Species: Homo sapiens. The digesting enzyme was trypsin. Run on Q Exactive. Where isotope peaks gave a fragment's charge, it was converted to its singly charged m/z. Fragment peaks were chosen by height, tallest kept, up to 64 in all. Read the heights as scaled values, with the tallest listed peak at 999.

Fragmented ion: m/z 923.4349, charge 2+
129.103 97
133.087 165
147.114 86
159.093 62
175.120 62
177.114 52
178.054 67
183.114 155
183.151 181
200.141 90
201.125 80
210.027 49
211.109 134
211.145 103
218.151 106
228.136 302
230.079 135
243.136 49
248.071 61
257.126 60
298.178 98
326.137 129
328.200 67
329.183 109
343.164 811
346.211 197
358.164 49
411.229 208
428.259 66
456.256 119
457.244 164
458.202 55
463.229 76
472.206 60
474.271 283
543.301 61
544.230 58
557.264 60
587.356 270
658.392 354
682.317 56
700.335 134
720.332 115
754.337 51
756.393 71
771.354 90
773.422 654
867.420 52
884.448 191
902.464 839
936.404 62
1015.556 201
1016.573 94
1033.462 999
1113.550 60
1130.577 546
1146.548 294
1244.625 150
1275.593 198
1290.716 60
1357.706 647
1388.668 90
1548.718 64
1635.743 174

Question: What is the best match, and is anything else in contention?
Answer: PLSC(cam)LELPSEGAEGSGSR 99%

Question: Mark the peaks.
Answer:
175.12,y1
463.23,y5
720.33,y8
936.40,y10
1033.46,y11
1146.55,y12
1275.59,y13
1388.67,y14
1548.72,y15
1635.74,y16
211.15,b2
298.18,b3
700.34,b6
682.32,b6-H2O
183.15,a2

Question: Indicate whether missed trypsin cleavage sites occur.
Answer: No.

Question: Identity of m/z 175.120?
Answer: That peak, m/z 175.120, is y1: the last residue (R), charge 1+.